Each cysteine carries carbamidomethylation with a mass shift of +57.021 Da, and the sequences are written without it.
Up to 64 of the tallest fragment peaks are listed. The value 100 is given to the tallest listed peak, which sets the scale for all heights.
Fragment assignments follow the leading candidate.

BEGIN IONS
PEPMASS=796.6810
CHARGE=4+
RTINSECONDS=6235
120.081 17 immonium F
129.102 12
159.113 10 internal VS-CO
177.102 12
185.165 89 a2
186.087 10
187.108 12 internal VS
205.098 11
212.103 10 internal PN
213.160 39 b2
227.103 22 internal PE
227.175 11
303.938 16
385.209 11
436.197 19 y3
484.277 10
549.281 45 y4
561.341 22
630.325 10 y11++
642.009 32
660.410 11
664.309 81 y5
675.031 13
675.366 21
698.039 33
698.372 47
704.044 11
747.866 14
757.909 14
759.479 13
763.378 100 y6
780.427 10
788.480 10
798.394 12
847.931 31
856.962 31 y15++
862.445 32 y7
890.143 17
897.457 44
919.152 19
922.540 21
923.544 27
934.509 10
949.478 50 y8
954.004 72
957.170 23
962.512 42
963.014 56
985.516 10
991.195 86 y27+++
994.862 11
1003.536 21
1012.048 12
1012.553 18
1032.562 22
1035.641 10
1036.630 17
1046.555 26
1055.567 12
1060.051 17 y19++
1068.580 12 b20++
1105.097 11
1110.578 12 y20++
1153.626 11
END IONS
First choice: VIPELNGKLTGMAFRVPTPNVSVVDLTCR - high
PTMs: only the fixed ones
Formula: C140H235N39O41S2
Calculated mass: 3182.6944 Da
Share of listed intensity explained: 44%
Backbone bonds with an ion: 12 of 28
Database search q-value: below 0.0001

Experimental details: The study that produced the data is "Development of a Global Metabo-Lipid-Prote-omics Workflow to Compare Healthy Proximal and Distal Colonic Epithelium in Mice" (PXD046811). The sample was taken from Mus musculus. Experimental condition: genotype: wild type; health: healthy. The proteins had been digested by trypsin. Precursors were fragmented using HCD; instrument: Q Exactive HF-X.